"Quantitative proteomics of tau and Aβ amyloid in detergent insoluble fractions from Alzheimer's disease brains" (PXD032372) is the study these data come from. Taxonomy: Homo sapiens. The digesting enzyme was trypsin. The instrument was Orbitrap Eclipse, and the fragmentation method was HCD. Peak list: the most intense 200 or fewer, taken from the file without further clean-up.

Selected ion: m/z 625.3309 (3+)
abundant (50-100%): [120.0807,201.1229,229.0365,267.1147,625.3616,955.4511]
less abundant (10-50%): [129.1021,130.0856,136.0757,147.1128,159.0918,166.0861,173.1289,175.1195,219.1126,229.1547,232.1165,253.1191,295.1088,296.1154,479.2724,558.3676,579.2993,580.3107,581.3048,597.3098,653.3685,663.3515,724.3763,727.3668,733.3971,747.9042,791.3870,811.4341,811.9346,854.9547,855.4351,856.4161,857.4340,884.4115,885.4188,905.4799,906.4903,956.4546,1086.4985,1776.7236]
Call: KGQLNADEISLRPAQSF
Est. probability: 0.90
PTMs: none
Calculated mass: 1872.9694 Da
Mass error: +0.8 ppm
From protein: Eukaryotic translation initiation factor 4 gamma 2 (EIF4G2, P78344)
Taxon: Homo sapiens
Measured neutral mass: 1872.971 Da
Specificity: one end was not made by the enzyme
Interpreted peaks: 120.0807 -> F immonium, 856.4161 -> b8, 166.0861 -> y1, 905.4799 -> y8, 811.9346 -> b15++ 13C, 724.3763 -> y13++, 663.3515 -> b12++, 727.3668 -> b7, 253.1191 -> y2, 811.4341 -> b15++, 854.9547 -> b16++, 906.4903 -> y8 13C